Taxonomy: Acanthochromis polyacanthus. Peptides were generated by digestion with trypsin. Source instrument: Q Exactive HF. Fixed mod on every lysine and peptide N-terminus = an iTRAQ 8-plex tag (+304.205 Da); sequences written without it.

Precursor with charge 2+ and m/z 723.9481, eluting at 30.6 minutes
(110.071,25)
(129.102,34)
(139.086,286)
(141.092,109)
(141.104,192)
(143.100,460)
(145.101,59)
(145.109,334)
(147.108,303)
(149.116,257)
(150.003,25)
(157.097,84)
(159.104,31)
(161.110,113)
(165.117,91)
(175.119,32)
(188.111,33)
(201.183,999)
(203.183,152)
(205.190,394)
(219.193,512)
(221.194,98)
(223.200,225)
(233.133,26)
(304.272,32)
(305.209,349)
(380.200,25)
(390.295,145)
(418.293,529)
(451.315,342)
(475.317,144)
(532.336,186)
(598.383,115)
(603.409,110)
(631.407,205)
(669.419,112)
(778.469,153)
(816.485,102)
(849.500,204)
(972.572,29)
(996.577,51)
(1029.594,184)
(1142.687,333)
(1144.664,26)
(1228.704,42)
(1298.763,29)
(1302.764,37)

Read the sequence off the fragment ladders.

Charge 2+ and m/z 723.9481 put the neutral mass of the precursor at 1445.882 Da.

y ladder, starting at 19.018 for water plus a proton, read from the C-terminus:
y1 451.315: +432.297 = K(+304.21)
y2 598.383: +147.068 = F
y3 669.419: +71.036 = A
y4 816.485: +147.066 = F
y(n) 972.572: +156.087 = possibly R, or G + V
y(n) 1029.594: +57.022 = G
From the end of the y ladder to the whole peptide (MH+): 417.29 = L/I with the terminal +304.21

We read the b series from the N-terminus, starting from a proton (1.007):
b1 418.293: +417.286 = L/I with the terminal +304.21
b2 475.317: +57.024 = G
b3 532.336: +57.019 = G
b4 631.407: +99.071 = V
b5 778.469: +147.062 = F
b6 849.500: +71.031 = A
b7 996.577: +147.077 = F
From the last b ion to the whole peptide (MH+ - H2O): 432.30 = K(+304.21)

Matched to IGGVFAFK, 1445.886 Da calc. Telling L from I takes more than these masses.

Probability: 0.99
Identified fragments: {"305.209": "tag ion", "390.295": "a1+", "418.293": "b1+", "451.315": "y1+", "475.317": "b2+", "532.336": "b3+", "598.383": "y2+", "603.409": "a4+", "631.407": "b4+", "669.419": "y3+", "778.469": "b5+", "816.485": "y4+", "849.500": "b6+", "972.572": "y6+", "996.577": "b7+", "1029.594": "y7+"}